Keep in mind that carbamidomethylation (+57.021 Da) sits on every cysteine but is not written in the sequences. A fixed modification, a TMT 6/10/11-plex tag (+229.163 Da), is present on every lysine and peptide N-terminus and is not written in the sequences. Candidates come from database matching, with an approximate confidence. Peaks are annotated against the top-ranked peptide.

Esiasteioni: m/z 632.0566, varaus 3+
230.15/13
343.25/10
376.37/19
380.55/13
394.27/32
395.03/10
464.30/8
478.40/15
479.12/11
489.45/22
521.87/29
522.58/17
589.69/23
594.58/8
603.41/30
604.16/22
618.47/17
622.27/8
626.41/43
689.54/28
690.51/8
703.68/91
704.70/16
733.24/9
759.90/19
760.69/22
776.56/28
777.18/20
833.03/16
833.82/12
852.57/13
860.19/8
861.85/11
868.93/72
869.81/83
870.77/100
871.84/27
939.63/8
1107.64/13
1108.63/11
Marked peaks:
| m/z | ion |
|---|---|
| 343.25 | b1 |
| 376.37 | y1 |
| 394.27 | b3++ |
| 478.40 | b5++ |
| 489.45 | y2 |
| 521.87 | b6++ |
| 594.58 | b7-H2O++ |
| 603.41 | b7++ |
| 618.47 | y3 |
| 626.41 | parent-H2O+++ |
| 689.54 | y4 |
| 690.51 | y4 M+1 |
| 703.68 | b9++ |
| 733.24 | y9++ |
| 759.90 | b10++ |
| 776.56 | y10++ |
| 852.57 | y5 |
| 939.63 | y6 |
| 1107.64 | y8 |
| 1108.63 | y8 M+1 |
Top candidate: LSKPASYAEIK
Probability: 99%
Calculated mass: 1893.1544 Da; Precursor mass error: -3.4 ppm; Share of listed intensity explained: 47%; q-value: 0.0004; Protein match: Glyceraldehyde-3-phosphate dehydrogenase (GAPDHS, A0A671WFH9); Location: 249-259; Organism: Sparus aurata; Observed mass: 1893.148 Da

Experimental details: Organism of origin: Sparus aurata. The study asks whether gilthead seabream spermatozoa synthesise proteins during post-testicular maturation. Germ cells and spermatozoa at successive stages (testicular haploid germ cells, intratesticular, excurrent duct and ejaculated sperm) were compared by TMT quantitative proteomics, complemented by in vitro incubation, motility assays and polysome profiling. Enzyme used for proteolysis: trypsin. Which fragmentation method? CID. Fragment masses are of low resolution, good to about 0.5 m/z.